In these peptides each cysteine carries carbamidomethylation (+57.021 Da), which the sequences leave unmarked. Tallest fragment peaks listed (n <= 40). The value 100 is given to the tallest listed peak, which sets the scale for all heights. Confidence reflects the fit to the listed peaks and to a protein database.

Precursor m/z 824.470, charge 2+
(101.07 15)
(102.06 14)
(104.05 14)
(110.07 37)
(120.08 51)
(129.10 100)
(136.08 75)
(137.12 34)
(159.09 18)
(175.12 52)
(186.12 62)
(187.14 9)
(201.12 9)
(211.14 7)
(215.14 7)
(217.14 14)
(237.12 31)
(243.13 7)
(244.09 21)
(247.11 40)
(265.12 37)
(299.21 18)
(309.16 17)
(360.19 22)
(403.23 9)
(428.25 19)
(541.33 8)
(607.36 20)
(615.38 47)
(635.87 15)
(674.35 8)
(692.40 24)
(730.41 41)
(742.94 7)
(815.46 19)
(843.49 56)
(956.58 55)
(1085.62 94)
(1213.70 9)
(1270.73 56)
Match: YTIGKEIIDLVLDR [0.99]
Elemental formula: C75H126N18O23
Calculated monoisotopic mass: 1646.9243 Da
Intensity explained: 71%
Measured neutral mass: 1646.925 Da
Order not fixed by the main ion series: L10-V11, L12-D13
Fragment annotation: 1085.62 y(9), 136.08 Imm-Y, 186.12 internal-GK, 843.49 y(7), 1270.73 y(11), 956.58 y(8), 175.12 y(1), 615.38 y(5), 730.41 y(6), 247.11 b(2)-H2O, 265.12 b(2), 237.12 a(2), 692.40 y(12)^2, 360.19 b(3)-H2O, 607.36 y(10)^2, 815.46 precursor-H2O^2, 428.25 internal-IGKE, 299.21 internal-IGK, 635.87 y(11)^2, 102.06 Imm-E, 403.23 y(3), 1213.70 y(10), 187.14 internal-TI-CO, 674.35 b(6)-H2O, 243.13 internal-EI, 215.14 internal-TI, 742.94 y(13)^2

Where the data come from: Sample source (organism): Homo sapiens. Sample details: material: cell lysate; method: SILAC, Q Exactive; silac pair: MCF-10A vs MCF-7. Precursor fragmentation: HCD.